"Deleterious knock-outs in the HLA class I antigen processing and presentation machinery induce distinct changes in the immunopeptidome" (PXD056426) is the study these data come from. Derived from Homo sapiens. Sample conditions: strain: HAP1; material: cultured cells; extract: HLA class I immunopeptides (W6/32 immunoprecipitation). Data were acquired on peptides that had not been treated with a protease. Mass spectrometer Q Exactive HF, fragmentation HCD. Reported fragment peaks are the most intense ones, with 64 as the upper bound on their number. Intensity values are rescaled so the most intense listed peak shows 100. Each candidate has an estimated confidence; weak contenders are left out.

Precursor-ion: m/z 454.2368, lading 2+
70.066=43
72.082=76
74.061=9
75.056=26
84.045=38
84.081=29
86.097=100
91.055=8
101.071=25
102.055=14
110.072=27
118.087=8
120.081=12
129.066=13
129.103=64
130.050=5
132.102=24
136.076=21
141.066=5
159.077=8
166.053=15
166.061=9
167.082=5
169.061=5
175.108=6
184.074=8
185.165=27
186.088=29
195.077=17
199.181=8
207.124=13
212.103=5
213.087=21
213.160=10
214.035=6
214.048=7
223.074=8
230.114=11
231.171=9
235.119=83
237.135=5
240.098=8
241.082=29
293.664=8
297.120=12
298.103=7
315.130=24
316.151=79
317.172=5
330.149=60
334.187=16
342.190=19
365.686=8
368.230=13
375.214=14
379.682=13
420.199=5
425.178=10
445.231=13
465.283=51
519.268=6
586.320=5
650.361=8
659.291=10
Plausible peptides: {"QEGQPHVL": "99%"}
Mods: none
Formula: C39H62N12O13
Calculated mass: 906.4559 Da
Precursor mass error: +3.4 ppm
Intensity explained: 62%
Bonds covered: 6 of 7
From protein: Repressor of RNA polymerase III transcription MAF1 homolog (MAF1, Q9H063)
Position in protein: 49-56
Organism: Homo sapiens
Order taken from the database: Q1-E2
Explained peaks: 70.066 is Imm-P, 72.082 is Imm-V, 84.045 is Imm-E-H2O, 86.097 is Imm-L/I, 101.071 is a1+, 102.055 is Imm-E, 110.072 is Imm-H, 132.102 is y1+, 186.088 is internal-GQ, 207.124 is internal-PH-CO, 213.160 is y2-H2O+, 230.114 is a2+, 231.171 is y2+, 235.119 is internal-PH, 237.135 is internal-HV, 240.098 is b2-H2O+, 241.082 is b2-NH3+, 297.120 is b3-H2O+, 298.103 is b3-NH3+, 315.130 is b3+, 317.172 is y6-NH3++, 330.149 is b6-H2O++, 334.187 is internal-PHV, 368.230 is y3+, 379.682 is b7-H2O++, 420.199 is internal-GQPH, 425.178 is b4-H2O+, 445.231 is precursor-H2O++, 465.283 is y4+, 650.361 is y6+, 659.291 is b6-H2O+